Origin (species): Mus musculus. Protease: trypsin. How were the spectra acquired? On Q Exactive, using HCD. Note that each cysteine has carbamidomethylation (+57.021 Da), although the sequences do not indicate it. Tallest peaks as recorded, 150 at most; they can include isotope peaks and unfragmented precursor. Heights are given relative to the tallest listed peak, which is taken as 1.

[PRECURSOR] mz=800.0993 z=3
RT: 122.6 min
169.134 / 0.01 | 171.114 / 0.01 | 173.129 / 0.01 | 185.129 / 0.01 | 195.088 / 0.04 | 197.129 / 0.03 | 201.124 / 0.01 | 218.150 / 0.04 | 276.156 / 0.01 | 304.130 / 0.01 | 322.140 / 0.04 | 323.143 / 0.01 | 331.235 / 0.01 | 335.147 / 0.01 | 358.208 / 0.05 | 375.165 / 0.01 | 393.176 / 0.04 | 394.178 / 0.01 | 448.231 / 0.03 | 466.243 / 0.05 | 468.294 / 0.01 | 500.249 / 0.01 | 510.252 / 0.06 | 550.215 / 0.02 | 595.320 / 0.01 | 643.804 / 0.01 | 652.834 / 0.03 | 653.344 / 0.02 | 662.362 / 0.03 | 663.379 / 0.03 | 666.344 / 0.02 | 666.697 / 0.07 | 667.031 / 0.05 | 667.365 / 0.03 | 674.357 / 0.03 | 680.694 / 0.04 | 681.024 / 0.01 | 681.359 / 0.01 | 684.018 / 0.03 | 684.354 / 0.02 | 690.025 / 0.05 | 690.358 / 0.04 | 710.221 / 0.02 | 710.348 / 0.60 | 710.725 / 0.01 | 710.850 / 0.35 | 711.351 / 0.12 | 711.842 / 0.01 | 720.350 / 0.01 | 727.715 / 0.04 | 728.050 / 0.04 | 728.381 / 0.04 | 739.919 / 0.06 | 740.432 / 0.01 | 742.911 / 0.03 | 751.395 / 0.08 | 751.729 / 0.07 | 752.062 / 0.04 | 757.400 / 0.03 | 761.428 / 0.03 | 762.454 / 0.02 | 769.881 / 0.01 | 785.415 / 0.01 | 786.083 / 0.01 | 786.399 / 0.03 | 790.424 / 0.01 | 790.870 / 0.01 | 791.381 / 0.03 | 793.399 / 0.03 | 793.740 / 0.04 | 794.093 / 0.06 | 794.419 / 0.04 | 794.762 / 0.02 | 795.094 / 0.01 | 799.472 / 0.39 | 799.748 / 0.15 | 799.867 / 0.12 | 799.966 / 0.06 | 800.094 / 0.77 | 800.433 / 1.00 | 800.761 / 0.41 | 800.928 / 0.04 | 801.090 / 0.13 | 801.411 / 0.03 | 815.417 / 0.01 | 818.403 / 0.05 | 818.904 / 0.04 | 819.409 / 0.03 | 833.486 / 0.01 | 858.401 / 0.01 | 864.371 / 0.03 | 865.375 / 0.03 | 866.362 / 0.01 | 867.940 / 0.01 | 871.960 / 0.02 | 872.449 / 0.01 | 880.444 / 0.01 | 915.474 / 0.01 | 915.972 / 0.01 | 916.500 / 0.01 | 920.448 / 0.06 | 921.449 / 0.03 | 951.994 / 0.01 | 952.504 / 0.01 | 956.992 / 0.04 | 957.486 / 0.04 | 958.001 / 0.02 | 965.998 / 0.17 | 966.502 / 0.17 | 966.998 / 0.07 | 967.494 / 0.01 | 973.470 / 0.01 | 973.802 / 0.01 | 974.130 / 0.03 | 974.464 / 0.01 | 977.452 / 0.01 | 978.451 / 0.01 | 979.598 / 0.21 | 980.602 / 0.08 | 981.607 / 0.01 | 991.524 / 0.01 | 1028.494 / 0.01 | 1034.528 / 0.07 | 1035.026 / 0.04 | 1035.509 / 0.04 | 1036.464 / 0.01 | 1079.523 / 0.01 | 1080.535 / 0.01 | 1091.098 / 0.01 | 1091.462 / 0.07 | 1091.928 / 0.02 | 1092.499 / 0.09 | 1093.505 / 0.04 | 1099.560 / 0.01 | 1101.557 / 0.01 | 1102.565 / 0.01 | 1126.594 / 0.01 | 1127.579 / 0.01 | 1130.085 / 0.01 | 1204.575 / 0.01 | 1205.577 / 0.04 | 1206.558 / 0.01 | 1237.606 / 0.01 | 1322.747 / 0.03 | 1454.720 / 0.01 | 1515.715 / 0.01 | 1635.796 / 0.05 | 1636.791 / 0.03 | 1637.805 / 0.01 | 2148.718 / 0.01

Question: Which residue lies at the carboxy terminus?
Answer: Lysine [K].

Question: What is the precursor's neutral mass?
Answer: 2397.276 Da. Working: subtract the proton mass 1.00728 from the m/z, then multiply by 3.

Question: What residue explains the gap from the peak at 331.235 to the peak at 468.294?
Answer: The spacing of 137.059 matches histidine (H), whose residue mass is 137.059.

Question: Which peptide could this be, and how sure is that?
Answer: ALTDYRAELRDDPIISTHLAK (almost certain)

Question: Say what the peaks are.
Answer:
  185.129 b2
  201.124 y2-NH3
  218.150 y2
  331.235 y3
  468.294 y4
  500.249 int LRDD
  595.320 b10²⁺
  652.834 b11²⁺
  710.348 b12²⁺
  710.850 b12²⁺ 13C
  711.351 b12²⁺ 13C2
  739.919 y13²⁺
  794.093 precursor-H2O³⁺
  800.094 precursor³⁺
  800.433 precursor³⁺ 13C
  800.761 precursor³⁺ 13C2
  801.090 precursor³⁺ 13C3
  815.417 b14²⁺
  871.960 b15²⁺
  915.474 b16²⁺
  915.972 b16²⁺ 13C
  920.448 b8
  921.449 b8 13C
  956.992 b17-H2O²⁺
  957.486 b17-H2O²⁺ 13C
  965.998 b17²⁺
  966.502 b17²⁺ 13C
  966.998 b17²⁺ 13C2
  967.494 b17²⁺ 13C3
  979.598 y9
  980.602 y9 13C
  981.607 y9 13C2
  1034.528 b18²⁺
  1035.026 b18²⁺ 13C
  1126.594 b20²⁺

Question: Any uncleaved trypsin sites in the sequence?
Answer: It contains 2, located after R6 and R10.

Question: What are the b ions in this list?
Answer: b2, b8, b10, b11, b12, b14, b15, b16, b17, b18 and b20.

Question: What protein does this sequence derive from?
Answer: 26S proteasome non-ATPase regulatory subunit 11 (Psmd11, Q8BG32), residues 305 to 325.